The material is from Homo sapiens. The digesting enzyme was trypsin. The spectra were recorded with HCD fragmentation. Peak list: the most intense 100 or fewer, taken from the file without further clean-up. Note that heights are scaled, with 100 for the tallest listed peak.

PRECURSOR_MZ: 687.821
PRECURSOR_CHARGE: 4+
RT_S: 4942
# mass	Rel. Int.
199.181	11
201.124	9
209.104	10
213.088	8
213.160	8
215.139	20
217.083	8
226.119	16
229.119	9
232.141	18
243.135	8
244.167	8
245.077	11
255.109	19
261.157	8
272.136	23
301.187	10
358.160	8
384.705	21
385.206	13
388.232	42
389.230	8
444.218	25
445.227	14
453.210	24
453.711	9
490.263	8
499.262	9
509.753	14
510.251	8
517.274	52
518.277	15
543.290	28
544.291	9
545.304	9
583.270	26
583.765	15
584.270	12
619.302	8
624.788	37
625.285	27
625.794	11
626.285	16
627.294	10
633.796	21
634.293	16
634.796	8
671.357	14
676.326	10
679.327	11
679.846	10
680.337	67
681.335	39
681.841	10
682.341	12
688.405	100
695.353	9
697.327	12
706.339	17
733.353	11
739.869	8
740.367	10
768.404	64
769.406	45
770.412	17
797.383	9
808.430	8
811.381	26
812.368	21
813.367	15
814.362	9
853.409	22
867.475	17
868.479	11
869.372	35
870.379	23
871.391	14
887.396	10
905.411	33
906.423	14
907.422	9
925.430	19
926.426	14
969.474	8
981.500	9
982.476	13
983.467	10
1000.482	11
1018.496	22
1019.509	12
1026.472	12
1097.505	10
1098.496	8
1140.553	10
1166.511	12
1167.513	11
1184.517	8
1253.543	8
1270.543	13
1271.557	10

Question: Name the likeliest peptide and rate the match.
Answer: HAHLTDTEIM(+15.99)TLVDETNMYEGVGR
Estimated probability: 0.99

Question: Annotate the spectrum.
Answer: 232.141 y2, 388.232 y4, 517.274 y5, 680.337 y6, 811.381 y7, 925.430 y8, 1026.472 y9, 1270.543 y11, 209.104 b2, 905.411 b8, 453.210 b8^2+, 1018.496 b9, 509.753 b9^2+, 583.270 b10^2+, 633.796 b11^2+, 739.869 b13^2+, 797.383 b14^2+, 499.262 y5-H2O, 887.396 b8-H2O, 1000.482 b9-H2O, 624.788 b11-H2O^2+, 213.160 internal-LV, 215.139 internal-LT, 217.083 internal-TD, 243.135 internal-EI, 245.077 internal-DE, 453.711 b8^2+ isotope, 510.251 b9^2+ isotope, 518.277 y5 isotope, 625.285 b11-H2O^2+ isotope, 634.293 b11^2+ isotope, 634.796 b11^2+ 2nd isotope, 681.335 y6 isotope, 682.341 y6 2nd isotope, 740.367 b13^2+ isotope, 926.426 y8 isotope, 1019.509 b9 isotope, 1271.557 y11 isotope